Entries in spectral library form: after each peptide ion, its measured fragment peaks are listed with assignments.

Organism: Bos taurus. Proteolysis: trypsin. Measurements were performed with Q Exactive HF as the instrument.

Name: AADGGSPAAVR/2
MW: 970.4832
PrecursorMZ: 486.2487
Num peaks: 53
69.0471 68
70.0656 320 Imm-P
72.0812 184 Imm-V
73.2826 75
78.4776 69
84.0450 104
84.0812 284
86.0968 515
100.1105 75
101.0712 139
102.0553 96
110.0709 143
110.1180 68
115.0866 904 a2+
118.2371 74
120.0806 101
129.1023 983
130.0860 148
131.0809 92
138.5010 70
139.9296 75
141.0660 71
143.0813 996 b2+
147.1126 382
159.0768 105
175.1188 260 y1+
195.1223 100
211.1437 111
212.1013 69
212.9564 84
212.9765 161
225.0970 69
230.0775 111 int(DGG)
233.9820 75
257.1613 234 y5++
258.1076 183 b3+
258.1435 171
274.1874 103 y2+
276.1556 214
303.5635 74
340.1879 228
345.2205 114 y3+
352.1210 85
370.1342 121
460.2400 132
513.3145 999 y5+
539.1847 73
600.3425 171 y6+
609.3040 168
657.3634 219 y7+
673.3517 91
714.3892 358 y8+
829.4196 531 y9+
Probability correct: 99%

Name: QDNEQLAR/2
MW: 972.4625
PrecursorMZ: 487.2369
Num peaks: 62
70.0657 271
72.0812 166
74.0605 110
74.4706 62
84.0448 385 Imm-E-H2O
84.0812 281
86.0968 548 Imm-L/I
87.0556 192 Imm-N
100.0756 60
101.0712 359 a1+
102.0549 95 Imm-E
104.0167 89
104.4926 54
110.0710 120
111.4403 61
116.0704 170
129.0660 98
129.1025 422
130.0868 126
147.1122 304
157.0602 184
158.0929 94 y1-NH3+
167.0452 98
174.0879 130
175.1192 627 y1+
181.0613 86
185.0553 202
185.1649 69
198.0870 122
201.1234 127
202.0824 831
206.1612 58
212.1037 145
212.9673 305
216.0976 105 a2+
226.0828 191 b2-H2O+
226.1182 110
227.0653 183 b2-NH3+
238.8914 68
240.0989 88
240.1316 89
242.1499 117 int(QL)
244.0920 203 b2+
246.1561 555 y2+
258.1441 99
276.1556 96
289.1143 235
341.1089 208 b3-NH3+
359.2405 416 y3+
372.5374 64
394.7189 110
452.1409 91
453.1332 77
469.2289 153
469.7169 177
470.1508 138 b4-NH3+
478.2335 999 p-H2O++
598.3311 87 y5-H2O+
612.3307 271
616.3442 128 y5+
730.3829 203 y6+
845.4030 85 y7+
Probability correct: 99%